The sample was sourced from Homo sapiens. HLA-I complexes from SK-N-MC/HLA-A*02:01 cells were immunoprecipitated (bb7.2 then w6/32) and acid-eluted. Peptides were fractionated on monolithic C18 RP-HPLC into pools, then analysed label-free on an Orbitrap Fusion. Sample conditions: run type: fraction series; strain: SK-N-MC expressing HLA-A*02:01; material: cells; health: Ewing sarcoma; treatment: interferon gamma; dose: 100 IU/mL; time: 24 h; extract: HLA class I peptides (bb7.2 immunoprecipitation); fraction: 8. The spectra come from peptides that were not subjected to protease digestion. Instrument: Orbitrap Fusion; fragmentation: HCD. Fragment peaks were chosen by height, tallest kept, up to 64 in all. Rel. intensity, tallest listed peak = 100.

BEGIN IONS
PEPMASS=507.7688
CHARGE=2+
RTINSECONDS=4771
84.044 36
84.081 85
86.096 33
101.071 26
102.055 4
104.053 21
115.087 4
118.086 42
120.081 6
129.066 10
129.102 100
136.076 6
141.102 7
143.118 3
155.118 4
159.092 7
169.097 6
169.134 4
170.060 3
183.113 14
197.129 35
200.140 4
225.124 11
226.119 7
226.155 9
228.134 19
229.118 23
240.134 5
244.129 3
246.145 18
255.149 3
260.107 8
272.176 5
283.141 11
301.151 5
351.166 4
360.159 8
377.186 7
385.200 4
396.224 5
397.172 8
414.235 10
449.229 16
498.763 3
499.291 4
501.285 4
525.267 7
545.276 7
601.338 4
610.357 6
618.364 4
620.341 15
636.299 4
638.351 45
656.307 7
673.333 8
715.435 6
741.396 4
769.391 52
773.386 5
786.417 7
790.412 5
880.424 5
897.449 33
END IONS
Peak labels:
- y1, 118.086
- y2, 246.145
- y3, 377.186
- y5, 618.364
- y7, 790.412
- b2, 225.124
- b4, 397.172
- b5, 525.267
- b6, 638.351
- b7, 769.391
- b7++, 385.200
- b8, 897.449
- b8++, 449.229
- y2-H2O, 228.134
- y2-NH3, 229.118
- y3-NH3, 360.159
- y5-NH3, 601.338
- y7-NH3, 773.386
- b6-H2O, 620.341
- b8-NH3, 880.424
- a1, 84.044
- a2, 197.129
- a6, 610.357
- a7, 741.396
- prec-H2O++, 498.763
- int. DK, 244.129
- int. MQ, 260.107
- int. GDK, 301.151
- int. IGDK, 414.235
- int. KIMQ, 501.285
- immonium K-NH3, 84.081
- immonium L/I, 86.096
- immonium Q, 101.071
- immonium M, 104.053
Top hit: [Gln->pyro-Glu]-QIGDKIMQV [very strong, 99%]
Elemental formula: C44H75N11O14S
Calculated monoisotopic mass: 1013.5216 Da
Precursor mass error: +1.5 ppm
Cleavages seen: 6 of 8
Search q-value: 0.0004
Source protein: Tax1-binding protein 3 (TAX1BP3, O14907)
Protein positions: 72-80
Neutral mass: 1013.523 Da
Order taken from the database: Q1-I2, G3-D4